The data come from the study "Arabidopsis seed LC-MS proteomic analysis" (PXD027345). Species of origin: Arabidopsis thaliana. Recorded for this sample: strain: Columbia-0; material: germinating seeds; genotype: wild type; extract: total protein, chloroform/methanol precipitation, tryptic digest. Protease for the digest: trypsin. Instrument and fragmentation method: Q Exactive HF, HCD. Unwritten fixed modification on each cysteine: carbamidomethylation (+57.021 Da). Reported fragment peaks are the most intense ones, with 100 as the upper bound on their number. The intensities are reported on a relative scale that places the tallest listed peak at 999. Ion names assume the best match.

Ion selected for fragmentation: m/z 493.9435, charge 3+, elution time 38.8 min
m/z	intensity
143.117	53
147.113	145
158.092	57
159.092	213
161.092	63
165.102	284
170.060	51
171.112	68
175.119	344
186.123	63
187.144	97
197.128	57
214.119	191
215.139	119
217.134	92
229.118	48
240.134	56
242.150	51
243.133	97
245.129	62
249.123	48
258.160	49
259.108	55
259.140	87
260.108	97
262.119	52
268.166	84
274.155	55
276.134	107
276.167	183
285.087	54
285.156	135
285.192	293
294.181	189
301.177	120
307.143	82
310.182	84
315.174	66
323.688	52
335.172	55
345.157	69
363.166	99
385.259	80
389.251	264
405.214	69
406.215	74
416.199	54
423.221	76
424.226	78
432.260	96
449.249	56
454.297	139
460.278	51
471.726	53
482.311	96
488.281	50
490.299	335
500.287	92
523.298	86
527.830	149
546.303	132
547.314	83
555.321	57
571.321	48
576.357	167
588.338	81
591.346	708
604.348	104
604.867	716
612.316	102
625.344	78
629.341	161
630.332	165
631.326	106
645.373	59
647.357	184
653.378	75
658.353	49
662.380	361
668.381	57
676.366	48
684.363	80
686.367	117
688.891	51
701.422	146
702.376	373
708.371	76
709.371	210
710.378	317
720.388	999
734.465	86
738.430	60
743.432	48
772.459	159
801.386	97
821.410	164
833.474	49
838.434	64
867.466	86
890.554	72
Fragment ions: 175.12 [y(1) +R] | 276.17 [y(2) +T] | 389.25 [y(3) +L] | 490.30 [y(4) +T] | 591.35 [y(5) +T] | 720.39 [y(6) +E] | 833.47 [y(7) +L] | 285.19 [b(2) +[Carbamyl]-IK] | 432.26 [b(3) +F] | 546.30 [b(4) +N] | 647.36 [b(5) +T] | 158.09 [y(1)-NH3] | 258.16 [y(2)-H2O] | 259.14 [y(2)-NH3] | 186.12 [y(3)-H2O++] | 702.38 [y(6)-H2O] | 268.17 [b(2)-NH3] | 629.34 [b(5)-H2O] | 315.17 [b(5)-H2O++] | 345.16 [internal FNT-H2O] | 363.17 [internal FNT]
Assignment: [Carbamyl]-IKFNTLETTLTR
Conf.: fairly high
Other possibilities: nothing close
Modified residues: carbamylation on the N-terminus
Chemical formula: C65H110N18O21
Explained intensity: 36%
Neutral mass: 1478.809 Da